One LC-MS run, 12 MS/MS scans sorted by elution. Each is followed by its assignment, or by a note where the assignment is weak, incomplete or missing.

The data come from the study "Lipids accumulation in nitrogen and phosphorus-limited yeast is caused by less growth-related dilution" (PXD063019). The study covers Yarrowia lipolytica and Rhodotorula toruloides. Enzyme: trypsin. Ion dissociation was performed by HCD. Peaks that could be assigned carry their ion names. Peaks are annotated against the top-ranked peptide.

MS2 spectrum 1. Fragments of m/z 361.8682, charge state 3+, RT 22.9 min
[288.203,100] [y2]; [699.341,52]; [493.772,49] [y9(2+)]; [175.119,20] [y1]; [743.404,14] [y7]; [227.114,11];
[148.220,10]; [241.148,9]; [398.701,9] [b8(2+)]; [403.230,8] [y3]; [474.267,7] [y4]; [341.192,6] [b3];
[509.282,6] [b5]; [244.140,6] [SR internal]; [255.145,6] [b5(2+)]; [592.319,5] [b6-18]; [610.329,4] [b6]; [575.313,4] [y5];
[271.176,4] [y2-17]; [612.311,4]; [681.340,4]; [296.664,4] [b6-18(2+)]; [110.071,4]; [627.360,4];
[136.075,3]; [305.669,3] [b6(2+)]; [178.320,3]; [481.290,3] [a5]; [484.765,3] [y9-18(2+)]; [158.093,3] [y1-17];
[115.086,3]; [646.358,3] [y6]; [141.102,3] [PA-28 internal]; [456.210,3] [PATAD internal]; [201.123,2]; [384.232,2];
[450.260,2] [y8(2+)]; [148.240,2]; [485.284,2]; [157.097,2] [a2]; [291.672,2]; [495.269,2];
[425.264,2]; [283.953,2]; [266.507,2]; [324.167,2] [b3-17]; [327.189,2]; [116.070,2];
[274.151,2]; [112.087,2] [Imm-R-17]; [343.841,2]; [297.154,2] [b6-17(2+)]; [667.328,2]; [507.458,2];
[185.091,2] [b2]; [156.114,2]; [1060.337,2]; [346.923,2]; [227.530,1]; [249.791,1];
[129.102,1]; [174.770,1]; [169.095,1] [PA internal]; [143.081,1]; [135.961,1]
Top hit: PSRPATADIR (prob. 0.99)
Cleavages seen: 9 of 9
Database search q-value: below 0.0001

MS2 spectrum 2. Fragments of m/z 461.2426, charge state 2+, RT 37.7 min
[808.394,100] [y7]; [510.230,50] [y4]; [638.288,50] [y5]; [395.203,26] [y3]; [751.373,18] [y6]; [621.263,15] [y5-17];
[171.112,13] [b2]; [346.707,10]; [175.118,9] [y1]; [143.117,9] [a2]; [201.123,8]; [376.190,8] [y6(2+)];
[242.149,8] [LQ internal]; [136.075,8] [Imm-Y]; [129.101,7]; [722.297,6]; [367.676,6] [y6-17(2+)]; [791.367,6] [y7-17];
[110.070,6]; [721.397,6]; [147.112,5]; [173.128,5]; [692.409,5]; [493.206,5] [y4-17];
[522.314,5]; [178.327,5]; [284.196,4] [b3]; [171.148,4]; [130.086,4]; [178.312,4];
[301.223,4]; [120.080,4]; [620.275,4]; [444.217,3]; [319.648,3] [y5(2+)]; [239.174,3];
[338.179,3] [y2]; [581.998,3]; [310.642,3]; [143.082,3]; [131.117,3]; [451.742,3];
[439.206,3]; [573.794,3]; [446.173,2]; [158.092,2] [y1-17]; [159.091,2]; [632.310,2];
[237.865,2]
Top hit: IGLQN[Deamidated]GYR (prob. 0.99)
Cleavages seen: 7 of 7
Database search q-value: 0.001
Protein match: BY PROTMAP: gi|472584787|gb|EMS22362.1| aldo/keto reductase [Rhodosporidium toruloides NP11] gi|647401078|emb|CDR47047.1| RHTO0S13e05160g1_1 [Rhodosporidium toruloides] (FGENESH: predicted gene_18.99, A0A0K3CS68)
Species: Rhodotorula toruloides

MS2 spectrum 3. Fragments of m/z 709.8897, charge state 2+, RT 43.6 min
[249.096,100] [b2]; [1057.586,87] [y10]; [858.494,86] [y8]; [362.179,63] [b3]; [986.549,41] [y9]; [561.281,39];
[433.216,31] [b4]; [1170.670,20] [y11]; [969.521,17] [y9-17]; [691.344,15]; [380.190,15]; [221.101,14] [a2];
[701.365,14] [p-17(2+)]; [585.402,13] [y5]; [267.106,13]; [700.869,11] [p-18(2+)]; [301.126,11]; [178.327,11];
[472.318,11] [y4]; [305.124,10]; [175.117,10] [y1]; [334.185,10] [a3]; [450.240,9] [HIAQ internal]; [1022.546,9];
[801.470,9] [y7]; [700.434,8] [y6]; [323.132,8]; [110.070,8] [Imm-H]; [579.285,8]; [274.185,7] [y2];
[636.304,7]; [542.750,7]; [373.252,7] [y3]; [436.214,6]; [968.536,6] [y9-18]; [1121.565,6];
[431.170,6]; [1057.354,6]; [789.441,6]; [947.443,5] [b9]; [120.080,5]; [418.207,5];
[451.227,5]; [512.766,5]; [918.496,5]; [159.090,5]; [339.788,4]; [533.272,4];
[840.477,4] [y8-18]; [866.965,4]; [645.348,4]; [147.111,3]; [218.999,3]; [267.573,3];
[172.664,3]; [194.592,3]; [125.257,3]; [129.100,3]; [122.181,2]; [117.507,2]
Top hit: [Glu->pyro-Glu]-EHIAQGTDIVVVR (prob. 0.75); or something else (prob. 0.25)

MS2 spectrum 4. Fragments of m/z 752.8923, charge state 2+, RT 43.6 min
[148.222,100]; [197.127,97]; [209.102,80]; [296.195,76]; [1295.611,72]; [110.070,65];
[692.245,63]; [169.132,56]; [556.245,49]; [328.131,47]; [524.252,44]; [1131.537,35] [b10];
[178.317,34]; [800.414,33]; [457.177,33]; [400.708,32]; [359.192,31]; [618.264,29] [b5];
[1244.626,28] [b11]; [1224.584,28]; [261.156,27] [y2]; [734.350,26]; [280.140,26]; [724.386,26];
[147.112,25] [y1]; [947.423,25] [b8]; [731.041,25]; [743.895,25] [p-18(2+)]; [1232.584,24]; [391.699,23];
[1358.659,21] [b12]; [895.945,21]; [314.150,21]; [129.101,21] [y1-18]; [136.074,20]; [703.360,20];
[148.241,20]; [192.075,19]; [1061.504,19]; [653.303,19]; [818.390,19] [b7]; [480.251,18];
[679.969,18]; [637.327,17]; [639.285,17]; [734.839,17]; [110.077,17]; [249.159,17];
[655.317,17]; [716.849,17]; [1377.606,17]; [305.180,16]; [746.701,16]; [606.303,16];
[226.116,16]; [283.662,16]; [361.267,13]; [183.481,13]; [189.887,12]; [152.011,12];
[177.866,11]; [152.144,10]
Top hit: RQMSDTVELALNK (prob. 0.85); or something else (prob. 0.15)
Cleavages seen: 6 of 12
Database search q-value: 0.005
Protein match: FGENESH: predicted gene_16.117 protein (SEY1, A0A0K3CRV0)
Species: Rhodotorula toruloides

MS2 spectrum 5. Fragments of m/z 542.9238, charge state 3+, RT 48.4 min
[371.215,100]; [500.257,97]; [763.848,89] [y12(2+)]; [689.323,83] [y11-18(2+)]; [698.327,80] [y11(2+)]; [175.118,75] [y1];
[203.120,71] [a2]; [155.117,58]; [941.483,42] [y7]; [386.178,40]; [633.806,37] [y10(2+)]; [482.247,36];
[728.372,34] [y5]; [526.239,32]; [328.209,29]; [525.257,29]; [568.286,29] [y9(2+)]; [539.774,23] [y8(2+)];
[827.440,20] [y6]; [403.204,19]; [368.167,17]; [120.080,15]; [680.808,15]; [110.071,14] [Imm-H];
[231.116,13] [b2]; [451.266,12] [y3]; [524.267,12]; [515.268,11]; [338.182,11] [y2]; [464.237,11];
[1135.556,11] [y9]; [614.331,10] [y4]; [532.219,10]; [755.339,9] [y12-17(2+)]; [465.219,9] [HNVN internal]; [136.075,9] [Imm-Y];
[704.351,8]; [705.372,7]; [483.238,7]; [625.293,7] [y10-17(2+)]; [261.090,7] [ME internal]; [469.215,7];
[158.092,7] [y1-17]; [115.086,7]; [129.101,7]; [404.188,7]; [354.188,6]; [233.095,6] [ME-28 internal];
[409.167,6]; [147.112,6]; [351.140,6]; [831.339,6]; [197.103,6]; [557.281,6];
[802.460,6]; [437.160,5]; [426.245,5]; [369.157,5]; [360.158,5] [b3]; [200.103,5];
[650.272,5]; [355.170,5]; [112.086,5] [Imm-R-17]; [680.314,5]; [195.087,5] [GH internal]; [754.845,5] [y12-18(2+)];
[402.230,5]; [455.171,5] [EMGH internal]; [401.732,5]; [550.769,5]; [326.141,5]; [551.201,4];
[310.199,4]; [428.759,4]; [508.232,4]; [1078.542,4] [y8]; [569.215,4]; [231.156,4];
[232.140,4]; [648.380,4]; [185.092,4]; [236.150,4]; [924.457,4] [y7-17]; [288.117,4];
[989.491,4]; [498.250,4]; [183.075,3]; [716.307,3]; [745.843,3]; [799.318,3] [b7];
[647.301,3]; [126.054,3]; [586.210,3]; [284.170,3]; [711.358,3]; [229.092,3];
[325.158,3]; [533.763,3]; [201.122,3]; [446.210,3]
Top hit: VMEMGHNVNYLYR with an M+1 precursor (prob. 0.99)
Cleavages seen: 12 of 12
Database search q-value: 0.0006

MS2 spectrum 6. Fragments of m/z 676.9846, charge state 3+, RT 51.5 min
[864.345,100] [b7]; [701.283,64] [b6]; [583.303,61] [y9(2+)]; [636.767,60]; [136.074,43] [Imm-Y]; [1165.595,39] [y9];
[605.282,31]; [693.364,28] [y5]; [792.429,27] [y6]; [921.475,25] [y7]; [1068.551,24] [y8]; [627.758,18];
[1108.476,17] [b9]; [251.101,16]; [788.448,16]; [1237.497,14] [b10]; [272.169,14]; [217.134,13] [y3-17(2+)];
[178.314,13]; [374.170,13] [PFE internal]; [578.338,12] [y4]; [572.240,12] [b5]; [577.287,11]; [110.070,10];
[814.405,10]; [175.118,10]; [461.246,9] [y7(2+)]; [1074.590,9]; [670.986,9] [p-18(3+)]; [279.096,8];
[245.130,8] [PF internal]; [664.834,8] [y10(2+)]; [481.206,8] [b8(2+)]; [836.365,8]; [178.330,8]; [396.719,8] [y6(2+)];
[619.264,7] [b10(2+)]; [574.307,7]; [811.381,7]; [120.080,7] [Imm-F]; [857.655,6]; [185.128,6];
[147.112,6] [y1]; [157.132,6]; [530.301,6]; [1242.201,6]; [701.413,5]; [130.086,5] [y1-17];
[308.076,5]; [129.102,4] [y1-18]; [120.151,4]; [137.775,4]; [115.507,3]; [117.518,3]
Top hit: RQN[Deamidated]GDEYPFEVDQFRK (prob. 0.90); or RQ[Deamidated]NGDEYPFEVDQFRK (prob. 0.10)
Cleavages seen: 9 of 15

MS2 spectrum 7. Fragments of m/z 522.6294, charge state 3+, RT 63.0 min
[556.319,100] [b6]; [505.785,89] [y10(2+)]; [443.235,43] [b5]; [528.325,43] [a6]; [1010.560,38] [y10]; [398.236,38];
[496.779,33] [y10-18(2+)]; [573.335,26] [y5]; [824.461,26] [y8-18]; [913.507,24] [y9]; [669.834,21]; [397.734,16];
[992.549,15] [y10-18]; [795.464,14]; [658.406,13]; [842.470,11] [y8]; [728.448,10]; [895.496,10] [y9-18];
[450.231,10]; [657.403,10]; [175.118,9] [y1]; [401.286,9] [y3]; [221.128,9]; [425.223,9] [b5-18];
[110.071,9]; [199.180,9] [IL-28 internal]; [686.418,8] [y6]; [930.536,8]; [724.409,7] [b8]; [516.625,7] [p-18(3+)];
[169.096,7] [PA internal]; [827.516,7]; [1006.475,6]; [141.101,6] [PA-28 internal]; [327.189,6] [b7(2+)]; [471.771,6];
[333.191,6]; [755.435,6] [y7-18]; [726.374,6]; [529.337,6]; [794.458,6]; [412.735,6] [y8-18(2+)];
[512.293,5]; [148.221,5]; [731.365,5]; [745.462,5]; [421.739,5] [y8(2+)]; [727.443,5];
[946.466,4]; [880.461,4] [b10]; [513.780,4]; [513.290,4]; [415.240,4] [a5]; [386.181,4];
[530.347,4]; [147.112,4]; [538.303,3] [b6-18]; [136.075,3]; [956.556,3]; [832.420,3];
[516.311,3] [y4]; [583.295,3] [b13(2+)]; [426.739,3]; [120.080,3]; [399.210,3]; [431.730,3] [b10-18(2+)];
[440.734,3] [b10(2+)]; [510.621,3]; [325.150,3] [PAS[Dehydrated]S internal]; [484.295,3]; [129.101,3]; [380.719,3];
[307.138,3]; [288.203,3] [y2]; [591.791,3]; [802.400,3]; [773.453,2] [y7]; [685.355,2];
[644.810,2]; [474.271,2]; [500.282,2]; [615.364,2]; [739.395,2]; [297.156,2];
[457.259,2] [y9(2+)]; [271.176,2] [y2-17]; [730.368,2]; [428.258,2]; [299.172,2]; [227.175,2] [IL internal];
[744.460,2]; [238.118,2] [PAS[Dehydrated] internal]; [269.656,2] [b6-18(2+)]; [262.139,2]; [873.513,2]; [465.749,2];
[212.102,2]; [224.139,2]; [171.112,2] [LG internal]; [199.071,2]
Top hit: RGAGTIPAS[Dehydrated]SLGDILR (prob. 0.50); or RGAGTIPASS[Dehydrated]LGDILR (prob. 0.40)

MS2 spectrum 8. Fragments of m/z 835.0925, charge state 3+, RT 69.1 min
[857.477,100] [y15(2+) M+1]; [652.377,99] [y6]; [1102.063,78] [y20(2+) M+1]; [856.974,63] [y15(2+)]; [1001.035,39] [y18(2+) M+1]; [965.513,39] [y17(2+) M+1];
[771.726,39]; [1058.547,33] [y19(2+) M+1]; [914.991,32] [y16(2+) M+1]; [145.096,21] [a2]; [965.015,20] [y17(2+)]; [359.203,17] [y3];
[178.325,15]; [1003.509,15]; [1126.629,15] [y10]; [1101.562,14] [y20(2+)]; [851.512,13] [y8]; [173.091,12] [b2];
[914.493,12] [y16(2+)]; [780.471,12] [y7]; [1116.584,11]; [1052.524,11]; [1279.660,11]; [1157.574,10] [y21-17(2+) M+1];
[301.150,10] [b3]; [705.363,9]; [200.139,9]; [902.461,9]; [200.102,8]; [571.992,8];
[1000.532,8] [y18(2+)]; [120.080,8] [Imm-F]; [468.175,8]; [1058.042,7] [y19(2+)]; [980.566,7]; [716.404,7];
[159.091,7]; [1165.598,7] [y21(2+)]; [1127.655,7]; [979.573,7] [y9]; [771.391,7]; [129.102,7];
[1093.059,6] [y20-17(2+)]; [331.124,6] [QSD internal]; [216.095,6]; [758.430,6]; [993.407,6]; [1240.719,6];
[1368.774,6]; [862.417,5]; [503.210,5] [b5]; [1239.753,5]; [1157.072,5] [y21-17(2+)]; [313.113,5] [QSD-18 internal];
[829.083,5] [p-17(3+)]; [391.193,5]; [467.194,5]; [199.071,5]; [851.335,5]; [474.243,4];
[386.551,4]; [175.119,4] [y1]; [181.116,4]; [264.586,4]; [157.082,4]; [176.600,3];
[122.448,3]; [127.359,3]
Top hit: TAQSDATDPTFQLFQAKPPVPSR with an M+1 precursor (prob. 0.99)
Cleavages seen: 14 of 22
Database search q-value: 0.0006

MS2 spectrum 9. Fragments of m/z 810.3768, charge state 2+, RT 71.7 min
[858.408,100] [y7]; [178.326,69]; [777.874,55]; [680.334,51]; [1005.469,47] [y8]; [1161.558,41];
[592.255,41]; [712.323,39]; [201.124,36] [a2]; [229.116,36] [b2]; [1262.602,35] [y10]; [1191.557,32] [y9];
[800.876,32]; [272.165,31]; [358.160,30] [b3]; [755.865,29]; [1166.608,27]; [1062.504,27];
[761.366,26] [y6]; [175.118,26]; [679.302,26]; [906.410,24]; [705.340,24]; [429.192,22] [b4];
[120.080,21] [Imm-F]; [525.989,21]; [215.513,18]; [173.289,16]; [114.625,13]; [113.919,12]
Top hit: DLEAWFPHQGEYK (prob. 0.99)
Cleavages seen: 6 of 12
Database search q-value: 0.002

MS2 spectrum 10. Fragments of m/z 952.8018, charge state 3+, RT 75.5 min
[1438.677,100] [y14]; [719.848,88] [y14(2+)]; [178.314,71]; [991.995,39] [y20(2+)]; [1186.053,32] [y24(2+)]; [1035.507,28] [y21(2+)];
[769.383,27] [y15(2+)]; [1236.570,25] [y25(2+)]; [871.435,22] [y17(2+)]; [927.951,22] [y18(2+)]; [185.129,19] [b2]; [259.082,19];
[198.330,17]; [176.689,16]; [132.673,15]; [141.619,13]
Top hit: ALTVTDDASGALGFVPAGNNDSAVHGLMR (prob. 0.90)
Cleavages seen: 9 of 28
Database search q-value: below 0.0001

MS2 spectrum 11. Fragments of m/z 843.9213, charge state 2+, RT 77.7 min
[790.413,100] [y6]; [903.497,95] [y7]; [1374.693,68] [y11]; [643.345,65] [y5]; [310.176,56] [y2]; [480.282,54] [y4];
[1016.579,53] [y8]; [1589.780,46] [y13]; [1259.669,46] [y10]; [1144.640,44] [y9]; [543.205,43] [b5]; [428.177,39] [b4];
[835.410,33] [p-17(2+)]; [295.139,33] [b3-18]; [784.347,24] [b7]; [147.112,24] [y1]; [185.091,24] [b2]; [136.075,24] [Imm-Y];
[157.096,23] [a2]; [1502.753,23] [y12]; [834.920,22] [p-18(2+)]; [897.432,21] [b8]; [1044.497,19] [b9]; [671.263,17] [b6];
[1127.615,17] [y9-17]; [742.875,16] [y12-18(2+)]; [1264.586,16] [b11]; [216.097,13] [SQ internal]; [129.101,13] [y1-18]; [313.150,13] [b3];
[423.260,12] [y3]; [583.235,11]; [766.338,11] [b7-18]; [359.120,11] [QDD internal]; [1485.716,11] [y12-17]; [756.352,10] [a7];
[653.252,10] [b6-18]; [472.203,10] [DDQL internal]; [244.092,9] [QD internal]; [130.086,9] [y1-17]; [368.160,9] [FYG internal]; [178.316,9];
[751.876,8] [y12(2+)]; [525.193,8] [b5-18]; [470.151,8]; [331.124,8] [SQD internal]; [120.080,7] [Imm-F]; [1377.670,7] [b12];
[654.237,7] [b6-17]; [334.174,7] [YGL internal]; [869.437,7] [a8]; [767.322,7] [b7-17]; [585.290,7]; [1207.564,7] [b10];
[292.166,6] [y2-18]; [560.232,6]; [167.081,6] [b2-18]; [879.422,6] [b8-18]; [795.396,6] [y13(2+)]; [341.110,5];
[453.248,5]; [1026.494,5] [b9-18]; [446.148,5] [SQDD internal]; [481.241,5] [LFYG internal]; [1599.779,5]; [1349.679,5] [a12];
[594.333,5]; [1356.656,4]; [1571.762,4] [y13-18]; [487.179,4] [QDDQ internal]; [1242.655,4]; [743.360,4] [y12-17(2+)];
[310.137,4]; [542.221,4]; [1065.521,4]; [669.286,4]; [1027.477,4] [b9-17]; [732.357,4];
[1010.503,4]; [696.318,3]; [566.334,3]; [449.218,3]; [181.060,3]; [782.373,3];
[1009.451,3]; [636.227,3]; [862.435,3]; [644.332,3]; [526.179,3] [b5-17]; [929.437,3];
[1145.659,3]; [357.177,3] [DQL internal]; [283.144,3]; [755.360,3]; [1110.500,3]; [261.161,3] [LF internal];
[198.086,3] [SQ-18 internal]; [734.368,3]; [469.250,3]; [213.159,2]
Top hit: PSQDDQLLFYGLYK (prob. 0.99)
Cleavages seen: 13 of 13
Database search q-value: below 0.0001

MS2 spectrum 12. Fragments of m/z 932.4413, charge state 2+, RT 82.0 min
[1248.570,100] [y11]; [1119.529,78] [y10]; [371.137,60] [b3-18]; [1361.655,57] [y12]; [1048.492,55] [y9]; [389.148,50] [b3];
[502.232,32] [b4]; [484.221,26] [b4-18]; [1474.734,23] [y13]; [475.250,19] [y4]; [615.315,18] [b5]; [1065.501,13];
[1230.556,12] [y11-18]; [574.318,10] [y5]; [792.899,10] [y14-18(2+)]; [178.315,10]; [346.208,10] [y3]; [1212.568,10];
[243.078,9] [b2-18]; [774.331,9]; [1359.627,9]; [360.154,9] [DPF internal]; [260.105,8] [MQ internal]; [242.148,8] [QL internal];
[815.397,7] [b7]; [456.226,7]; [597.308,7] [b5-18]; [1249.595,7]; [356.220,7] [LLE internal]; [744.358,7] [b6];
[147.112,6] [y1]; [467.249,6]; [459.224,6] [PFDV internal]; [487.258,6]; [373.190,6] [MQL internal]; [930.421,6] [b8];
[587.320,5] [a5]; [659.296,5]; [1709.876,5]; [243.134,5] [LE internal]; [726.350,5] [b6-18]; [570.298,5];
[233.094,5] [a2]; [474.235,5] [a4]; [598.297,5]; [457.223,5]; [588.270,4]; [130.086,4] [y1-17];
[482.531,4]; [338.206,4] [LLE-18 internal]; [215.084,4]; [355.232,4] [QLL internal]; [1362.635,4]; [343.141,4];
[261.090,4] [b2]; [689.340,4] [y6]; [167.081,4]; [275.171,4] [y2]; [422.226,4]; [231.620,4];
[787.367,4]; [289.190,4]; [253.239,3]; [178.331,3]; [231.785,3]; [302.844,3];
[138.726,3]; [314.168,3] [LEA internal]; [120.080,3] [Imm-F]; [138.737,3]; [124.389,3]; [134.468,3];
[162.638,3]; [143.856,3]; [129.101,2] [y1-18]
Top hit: EMQLLEADPFDVEAQK with an M+1 precursor (prob. 0.90)
Cleavages seen: 13 of 15
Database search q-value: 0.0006